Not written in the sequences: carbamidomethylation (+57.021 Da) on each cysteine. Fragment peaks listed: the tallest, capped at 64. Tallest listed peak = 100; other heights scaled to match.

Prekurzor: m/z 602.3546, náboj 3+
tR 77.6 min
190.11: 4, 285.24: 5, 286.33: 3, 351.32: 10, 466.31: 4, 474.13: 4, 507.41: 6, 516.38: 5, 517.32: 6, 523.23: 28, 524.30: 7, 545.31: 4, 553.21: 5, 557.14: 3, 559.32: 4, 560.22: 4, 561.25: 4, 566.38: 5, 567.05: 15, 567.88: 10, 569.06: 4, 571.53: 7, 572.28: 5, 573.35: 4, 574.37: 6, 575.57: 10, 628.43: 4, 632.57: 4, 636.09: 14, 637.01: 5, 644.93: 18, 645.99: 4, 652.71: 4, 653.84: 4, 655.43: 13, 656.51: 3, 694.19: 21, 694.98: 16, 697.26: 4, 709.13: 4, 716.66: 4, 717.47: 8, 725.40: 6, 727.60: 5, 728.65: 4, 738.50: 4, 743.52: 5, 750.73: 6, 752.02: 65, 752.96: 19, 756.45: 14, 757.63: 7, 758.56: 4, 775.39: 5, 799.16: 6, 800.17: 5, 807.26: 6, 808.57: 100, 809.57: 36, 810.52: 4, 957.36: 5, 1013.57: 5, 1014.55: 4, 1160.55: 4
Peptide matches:
  GK[Label:2H(4)]LDVQFSGLTK[Label:2H(4)]GDAVR[Label:13C(6)]: 0.99
Modified residues: a SILAC label on K2, a SILAC label on K12 and a heavy SILAC label on R17 | Molecular formula: C72[13C]6H123[2H]8N23O25 | Theoretical neutral mass: 1804.0390 Da | Intensity explained: 60% | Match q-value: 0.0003 | Protein's organism: Homo sapiens | Precursor neutral mass: 1804.042 Da | Residues the ladder does not order: G1-K2, Q6-F7, S8-L10, A15-R17
Fragment ions:
190.11: 4 (b2), 285.24: 5 (b3-H2O), 286.33: 3 (unknown), 351.32: 10 (y3), 466.31: 4 (y4), 474.13: 4 (unknown), 507.41: 6 (y10²⁺), 516.38: 5 (unknown), 517.32: 6 (b5), 523.23: 28 (y5), 524.30: 7 (y5 M+1), 545.31: 4 (unknown), 553.21: 5 (unknown), 557.14: 3 (unknown), 559.32: 4 (unknown), 560.22: 4 (unknown), 561.25: 4 (unknown), 566.38: 5 (unknown), 567.05: 15 (b11-H2O²⁺), 567.88: 10 (unknown), 569.06: 4 (unknown), 571.53: 7 (unknown), 572.28: 5 (unknown), 573.35: 4 (unknown), 574.37: 6 (unknown), 575.57: 10 (b11²⁺), 628.43: 4 (b6-NH3), 632.57: 4 (unknown), 636.09: 14 (y12-H2O²⁺), 637.01: 5 (unknown), 644.93: 18 (y12²⁺), 645.99: 4 (unknown), 652.71: 4 (unknown), 653.84: 4 (unknown), 655.43: 13 (y6), 656.51: 3 (y6 M+1), 694.19: 21 (y13²⁺), 694.98: 16 (unknown), 697.26: 4 (unknown), 709.13: 4 (unknown), 716.66: 4 (unknown), 717.47: 8 (unknown), 725.40: 6 (unknown), 727.60: 5 (unknown), 728.65: 4 (unknown), 738.50: 4 (y7-H2O), 743.52: 5 (unknown), 750.73: 6 (unknown), 752.02: 65 (y14²⁺), 752.96: 19 (unknown), 756.45: 14 (y7), 757.63: 7 (y7 M+1), 758.56: 4 (unknown), 775.39: 5 (b7-NH3), 799.16: 6 (unknown), 800.17: 5 (unknown), 807.26: 6 (unknown), 808.57: 100 (y15²⁺), 809.57: 36 (unknown), 810.52: 4 (unknown), 957.36: 5 (unknown), 1013.57: 5 (y10), 1014.55: 4 (y10 M+1), 1160.55: 4 (unknown)

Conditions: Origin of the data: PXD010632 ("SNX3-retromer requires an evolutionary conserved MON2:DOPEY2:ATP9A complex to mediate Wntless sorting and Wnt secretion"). The origin of the sample is Homo sapiens. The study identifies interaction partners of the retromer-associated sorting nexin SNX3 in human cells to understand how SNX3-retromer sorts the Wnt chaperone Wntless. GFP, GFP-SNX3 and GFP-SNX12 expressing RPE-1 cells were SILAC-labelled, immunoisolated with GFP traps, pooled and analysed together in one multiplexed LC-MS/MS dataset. The proteins underwent trypsin digestion. Fragmentation: CID; instrument: LTQ Orbitrap Velos. Fragment masses are of low resolution, good to about 0.5 m/z.